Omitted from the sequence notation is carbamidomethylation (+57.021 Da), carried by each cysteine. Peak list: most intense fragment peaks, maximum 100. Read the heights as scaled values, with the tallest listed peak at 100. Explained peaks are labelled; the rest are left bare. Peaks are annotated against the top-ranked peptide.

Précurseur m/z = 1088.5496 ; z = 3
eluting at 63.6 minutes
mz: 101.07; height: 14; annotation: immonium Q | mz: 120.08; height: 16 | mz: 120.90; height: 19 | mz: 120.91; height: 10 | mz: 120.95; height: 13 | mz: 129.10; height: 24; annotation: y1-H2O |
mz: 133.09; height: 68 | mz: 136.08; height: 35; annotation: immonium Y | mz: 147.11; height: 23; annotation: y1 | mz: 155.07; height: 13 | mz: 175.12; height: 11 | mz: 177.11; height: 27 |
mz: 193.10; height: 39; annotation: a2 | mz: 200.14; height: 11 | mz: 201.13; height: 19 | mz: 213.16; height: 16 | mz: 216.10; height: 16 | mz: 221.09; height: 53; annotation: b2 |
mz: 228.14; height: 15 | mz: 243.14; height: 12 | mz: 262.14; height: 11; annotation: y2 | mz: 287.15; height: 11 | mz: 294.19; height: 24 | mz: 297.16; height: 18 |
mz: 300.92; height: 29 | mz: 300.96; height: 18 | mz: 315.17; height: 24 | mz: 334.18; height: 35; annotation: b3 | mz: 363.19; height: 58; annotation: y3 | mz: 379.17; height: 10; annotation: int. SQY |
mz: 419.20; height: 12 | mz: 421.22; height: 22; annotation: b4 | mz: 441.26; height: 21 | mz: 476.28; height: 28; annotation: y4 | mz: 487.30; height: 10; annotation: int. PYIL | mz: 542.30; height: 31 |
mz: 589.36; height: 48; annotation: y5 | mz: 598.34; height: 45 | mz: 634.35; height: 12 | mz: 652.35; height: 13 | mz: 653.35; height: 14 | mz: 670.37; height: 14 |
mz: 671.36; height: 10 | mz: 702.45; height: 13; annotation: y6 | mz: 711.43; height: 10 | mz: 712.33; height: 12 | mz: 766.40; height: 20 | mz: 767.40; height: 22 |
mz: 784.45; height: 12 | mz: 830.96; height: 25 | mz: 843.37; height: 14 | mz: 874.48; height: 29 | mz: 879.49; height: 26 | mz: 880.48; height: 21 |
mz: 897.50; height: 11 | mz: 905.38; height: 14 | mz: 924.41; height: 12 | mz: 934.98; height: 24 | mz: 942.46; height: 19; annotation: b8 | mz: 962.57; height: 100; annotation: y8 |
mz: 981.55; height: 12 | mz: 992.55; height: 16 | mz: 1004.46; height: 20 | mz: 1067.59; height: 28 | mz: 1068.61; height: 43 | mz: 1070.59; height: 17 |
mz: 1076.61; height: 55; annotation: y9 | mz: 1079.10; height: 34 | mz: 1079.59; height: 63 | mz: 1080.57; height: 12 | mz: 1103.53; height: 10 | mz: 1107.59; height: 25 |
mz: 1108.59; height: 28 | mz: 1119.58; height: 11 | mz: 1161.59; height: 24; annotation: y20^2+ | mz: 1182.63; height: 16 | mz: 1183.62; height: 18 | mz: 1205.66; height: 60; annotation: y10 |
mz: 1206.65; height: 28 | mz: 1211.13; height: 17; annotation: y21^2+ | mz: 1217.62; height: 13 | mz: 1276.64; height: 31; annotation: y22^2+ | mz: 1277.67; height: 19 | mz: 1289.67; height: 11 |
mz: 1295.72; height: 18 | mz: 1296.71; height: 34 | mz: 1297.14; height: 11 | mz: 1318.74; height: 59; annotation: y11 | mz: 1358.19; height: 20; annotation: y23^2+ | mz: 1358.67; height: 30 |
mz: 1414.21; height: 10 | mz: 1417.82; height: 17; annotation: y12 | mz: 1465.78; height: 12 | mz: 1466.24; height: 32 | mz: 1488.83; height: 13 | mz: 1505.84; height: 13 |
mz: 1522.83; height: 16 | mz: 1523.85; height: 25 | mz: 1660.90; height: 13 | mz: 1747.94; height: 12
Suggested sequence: GYLSQYMVTDNDKMEAVLENPYILITDK - 0.99
Modifications: none
Calculated mass: 3262.5778 Da
Mass error: +15.1 ppm
Explained intensity: 36%
Cleavages seen: 18 of 27

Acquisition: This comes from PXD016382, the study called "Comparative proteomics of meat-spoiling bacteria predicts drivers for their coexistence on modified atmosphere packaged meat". Recorded for this sample: material: bacterial cells; medium: meat simulation medium; time: exponential growth phase. The digest was prepared with trypsin. Acquisition: HCD on Q Exactive HF-X.